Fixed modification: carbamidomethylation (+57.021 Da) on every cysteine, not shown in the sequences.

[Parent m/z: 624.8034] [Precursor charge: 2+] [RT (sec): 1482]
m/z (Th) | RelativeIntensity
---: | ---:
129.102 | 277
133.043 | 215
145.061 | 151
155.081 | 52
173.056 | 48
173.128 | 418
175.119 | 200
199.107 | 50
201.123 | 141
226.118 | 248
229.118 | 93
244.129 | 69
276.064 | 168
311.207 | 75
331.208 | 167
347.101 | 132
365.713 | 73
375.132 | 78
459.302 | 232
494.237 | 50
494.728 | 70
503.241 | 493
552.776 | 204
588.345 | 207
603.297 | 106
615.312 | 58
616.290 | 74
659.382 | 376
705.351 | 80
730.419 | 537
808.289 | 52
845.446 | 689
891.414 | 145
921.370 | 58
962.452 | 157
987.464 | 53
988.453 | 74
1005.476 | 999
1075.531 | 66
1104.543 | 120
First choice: (carb)-TVCDAAEKGVR [high]
Mods: carbamylation on the N-terminus | Formula: C49H85N17O19S | Calculated monoisotopic mass: 1247.5928 Da | Mass error: -0.5 ppm | Matched intensity: 75% | Bonds covered: 9 of 10
Labelled peaks:
- 175.119: y1
- 331.208: y3
- 459.302: y4
- 588.345: y5
- 659.382: y6
- 730.419: y7
- 365.713: y7^2
- 845.446: y8
- 1005.476: y9
- 503.241: y9^2
- 1104.543: y10
- 552.776: y10^2
- 145.061: b1
- 244.129: b2
- 987.464: y9-18
- 988.453: y9-17
- 494.237: y9-18^2
- 494.728: y9-17^2
- 226.118: b2-18
- 616.290: parent-17^2
- 276.064: internal CD
- 347.101: internal CDA
- 375.132: internal VCD
- 133.043: Imm-C(cam)

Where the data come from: The sample was sourced from Homo sapiens. Conditions of this sample: clinical group: histologically normal; time: fetal; material: testis; extract: basic reversed-phase peptide fractionation; method: basic reversed-phase fractionation, LTQ Orbitrap Elite; fraction: 04. For digestion, trypsin was used. Fragmentation mode: HCD.